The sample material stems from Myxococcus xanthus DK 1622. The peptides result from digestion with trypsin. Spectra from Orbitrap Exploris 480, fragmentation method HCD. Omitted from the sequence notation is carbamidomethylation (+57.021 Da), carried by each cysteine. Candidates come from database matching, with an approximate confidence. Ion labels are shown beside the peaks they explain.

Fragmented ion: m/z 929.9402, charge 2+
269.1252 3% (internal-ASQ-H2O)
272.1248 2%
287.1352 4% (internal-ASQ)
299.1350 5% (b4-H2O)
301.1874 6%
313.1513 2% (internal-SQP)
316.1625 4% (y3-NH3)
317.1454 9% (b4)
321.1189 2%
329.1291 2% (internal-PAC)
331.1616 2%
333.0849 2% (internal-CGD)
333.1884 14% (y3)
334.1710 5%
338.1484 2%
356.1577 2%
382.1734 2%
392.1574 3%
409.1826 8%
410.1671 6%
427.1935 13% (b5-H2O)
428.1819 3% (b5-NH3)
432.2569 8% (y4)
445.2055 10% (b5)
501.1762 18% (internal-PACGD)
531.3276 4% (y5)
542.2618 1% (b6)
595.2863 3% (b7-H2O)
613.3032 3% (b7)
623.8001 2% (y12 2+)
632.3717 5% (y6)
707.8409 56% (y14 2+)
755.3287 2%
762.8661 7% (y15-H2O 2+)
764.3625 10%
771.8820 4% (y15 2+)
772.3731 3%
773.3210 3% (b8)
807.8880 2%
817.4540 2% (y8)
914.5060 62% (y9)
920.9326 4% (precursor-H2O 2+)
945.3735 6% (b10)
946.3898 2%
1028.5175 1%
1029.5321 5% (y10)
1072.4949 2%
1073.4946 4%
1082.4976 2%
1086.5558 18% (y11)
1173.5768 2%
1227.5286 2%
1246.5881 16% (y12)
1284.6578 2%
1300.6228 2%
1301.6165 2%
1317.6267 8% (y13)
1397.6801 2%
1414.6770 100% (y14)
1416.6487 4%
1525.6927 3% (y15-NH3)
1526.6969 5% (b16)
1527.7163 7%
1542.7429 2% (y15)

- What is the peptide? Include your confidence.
  GTASQPACGDPGQTVVSAR (confidence 0.99)

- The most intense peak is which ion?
  m/z 1414.6770 represents y14, namely the last 14 residues (PACGDPGQTVVSAR), charge 1+.

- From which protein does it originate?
  Uncharacterized protein (MXAN_1365, Q1DCK1), residues 1196 to 1214.

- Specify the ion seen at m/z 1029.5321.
  m/z 1029.5321 corresponds to y10, i.e. the last 10 residues (DPGQTVVSAR), charge 1+.

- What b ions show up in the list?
  b4, b5, b6, b7, b8, b10 and b16.